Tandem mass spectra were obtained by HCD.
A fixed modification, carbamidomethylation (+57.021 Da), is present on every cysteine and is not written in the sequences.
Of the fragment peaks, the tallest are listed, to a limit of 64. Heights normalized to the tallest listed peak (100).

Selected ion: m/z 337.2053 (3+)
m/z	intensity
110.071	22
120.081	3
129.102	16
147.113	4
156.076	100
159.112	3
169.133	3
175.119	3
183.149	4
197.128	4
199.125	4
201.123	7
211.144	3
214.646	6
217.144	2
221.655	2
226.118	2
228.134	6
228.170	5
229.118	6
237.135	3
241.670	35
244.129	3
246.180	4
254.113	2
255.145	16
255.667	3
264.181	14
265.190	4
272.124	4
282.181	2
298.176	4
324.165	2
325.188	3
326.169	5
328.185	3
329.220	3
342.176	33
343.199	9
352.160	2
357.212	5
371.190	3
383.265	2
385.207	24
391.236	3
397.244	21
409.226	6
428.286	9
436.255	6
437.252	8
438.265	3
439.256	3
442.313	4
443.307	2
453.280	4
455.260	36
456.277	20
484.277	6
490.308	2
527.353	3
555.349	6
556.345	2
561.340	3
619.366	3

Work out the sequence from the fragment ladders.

The precursor at m/z 337.2053 with charge 3+ has a neutral mass of 1008.594 Da.

Reading the y ions from the C-terminus, with water plus a proton (19.018) as the start:
y1 156.076: +137.058 = H
y2 255.145: +99.069 = V
y3 342.176: +87.031 = S
y4 455.260: +113.084 = L/I
Gap from the last y ion to MH+: 554.34 = residues left unassigned

For the b series, read from the N-terminus and start from a proton (1.007):
b2 228.170: +227.163 = a gap that fits K + V (order open)
b3 343.199: +115.029 = D
b4 456.277: +113.078 = L/I
b5 555.349: +99.072 = V

Sequence with mass gaps: [227.163]DLVLSVH. L = Leu or Ile.

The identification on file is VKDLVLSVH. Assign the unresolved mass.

- VK: calculated 227.163, observed 227.163
Total: 1008.597 Da calculated, 1008.594 Da from the precursor.

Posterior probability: 99%
Matched peaks: y1 +H = 156.076, y2 +V = 255.145, y3 +S = 342.176, y4 +L = 455.260, y4++ = 228.134, b2 +VK = 228.170, b3 +D = 343.199, b4 +L = 456.277, b5 +V = 555.349, y2-H2O = 237.135, y3-H2O = 324.165, y4-H2O = 437.252, b2-NH3 = 211.144, b3-H2O = 325.188, b3-NH3 = 326.169, b4-NH3 = 439.256, a4 = 428.286, a5 = 527.353, LS internal = 201.123, DL internal = 229.118, KD internal = 244.129, DLV internal = 328.185, KDL internal = 357.212, immonium H = 110.071